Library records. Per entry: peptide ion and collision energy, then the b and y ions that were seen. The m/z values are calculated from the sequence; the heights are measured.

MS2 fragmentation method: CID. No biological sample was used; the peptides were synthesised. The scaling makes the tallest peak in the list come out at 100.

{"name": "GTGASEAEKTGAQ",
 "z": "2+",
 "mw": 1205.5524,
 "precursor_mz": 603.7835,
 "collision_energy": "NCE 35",
 "moz": [216.0979,218.1135,275.1350,287.1350,374.1670,376.1827,416.1958,417.2036,460.7196,495.2303,496.2382,503.2096,504.2776,524.7489,530.7489,574.2467,575.2728,633.3203,703.2893,704.3574,831.3843,833.4000,920.4319,932.4319,989.4534,991.4691,1048.4906,1060.4906],
 "intensity": [2,4,5,13,6,35,4,3,6,5,14,19,71,47,20,28,28,95,24,100,46,48,69,29,16,4,4,84],
 "assignment": ["b3","y2","y3","b4","b5","y4","b9^2","y8^2","y9^2","b11^2","y10^2","b6","y5","y11^2","b12^2","b7","y12^2","y6","b8","y7","b9","y8","y9","b10","b11","y10","y11","b12"]}

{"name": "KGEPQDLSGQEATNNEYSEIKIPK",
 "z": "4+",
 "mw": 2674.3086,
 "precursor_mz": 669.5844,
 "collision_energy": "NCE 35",
 "moz": [244.1656,315.1663,328.1559,357.2496,384.6980,428.2140,456.7247,479.2524,502.9315,520.7540,540.2776,545.9457,553.8082,585.2753,588.6318,598.4286,607.6390,610.8297,620.7938,636.6497,655.3046,712.6867,718.3750,727.4713,728.3392,753.8936,755.3729,768.3887,787.7238,811.3907,818.4149,843.7416,849.8819,855.4207,882.4442,910.9549,912.4421,954.4709,1040.5007,1068.5264,1169.5433],
 "intensity": [2,7,2,1,4,9,5,1,4,26,11,2,2,51,12,1,17,4,14,20,20,2,52,2,2,100,24,20,10,2,80,1,2,21,17,22,16,33,4,1,1],
 "assignment": ["y2","b3","b6^2","y3","b7^2","b8^2","b9^2","y12^3","y13^3","b10^2","b5","y14^3","y9^2","b11^2","y15^3","y5","y16^3","y10^2","b12^2","y17^3","b6","y19^3","y12^2","y6","b14^2","y13^2","y20^3","b7","y21^3","b22^3","y14^2","b23^3","b16^2","b8","y15^2","y16^2","b9","y17^2","b10","y19^2","b11"]}

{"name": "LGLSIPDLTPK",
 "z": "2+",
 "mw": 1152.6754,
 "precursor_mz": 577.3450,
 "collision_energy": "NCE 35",
 "moz": [244.1656,284.1969,345.2133,371.2289,458.2973,484.3130,492.2922,670.3770,696.3926,783.4611,809.4767,870.4931,910.5244,983.5771,1040.5986],
 "intensity": [4,4,5,7,2,24,9,100,1,12,2,25,2,2,2],
 "assignment": ["y2","b3","y3","b4","y4","b5","y9^2","y6","b7","y7","b8","y8","b9","y9","y10"]}

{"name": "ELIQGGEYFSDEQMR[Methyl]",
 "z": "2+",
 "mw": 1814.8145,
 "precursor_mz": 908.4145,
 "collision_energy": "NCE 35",
 "moz": [320.1751,356.2180,448.2337,463.7055,484.2766,541.2980,577.2762,598.3195,666.7799,692.3032,727.3621,730.8091,779.3352,787.3512,843.8932,890.4254,926.4036,1037.4939,1089.4669,1124.5259,1218.5095,1239.5529,1275.5310,1332.5525,1368.5955,1460.6111,1496.6539,1627.6945],
 "intensity": [4,3,10,1,10,3,10,7,3,22,44,60,78,56,6,60,78,20,82,6,18,6,30,100,4,18,3,5],
 "assignment": ["y2","b3","y3","y7^2","b4","b5","y4","b6","y11^2","y5","b7","y12^2","y6","y13^2","y14^2","b8","y7","b9","y8","b10","y9","b11","y10","y11","b12","y12","b13","b14"]}

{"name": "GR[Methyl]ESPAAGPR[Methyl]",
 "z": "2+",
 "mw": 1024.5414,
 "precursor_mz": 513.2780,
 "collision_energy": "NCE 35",
 "moz": [189.1346,228.1455,271.1401,286.1874,291.6715,306.6586,342.1772,343.2088,357.1881,370.6879,399.7089,414.2459,419.2143,444.2201,484.7672,485.2831,541.2729,582.3358,612.3100,669.3679,683.3471,740.3686,798.4105,837.4213],
 "intensity": [19,10,2,8,6,4,3,13,28,6,6,11,12,14,4,100,2,64,17,75,32,47,63,21],
 "assignment": ["y1","b2","b5^2","y2","y6^2","b6^2","b7^2","y3","b3","b8^2","y8^2","y4","b9^2","b4","y9^2","y5","b5","y6","b6","y7","b7","b8","y8","b9"]}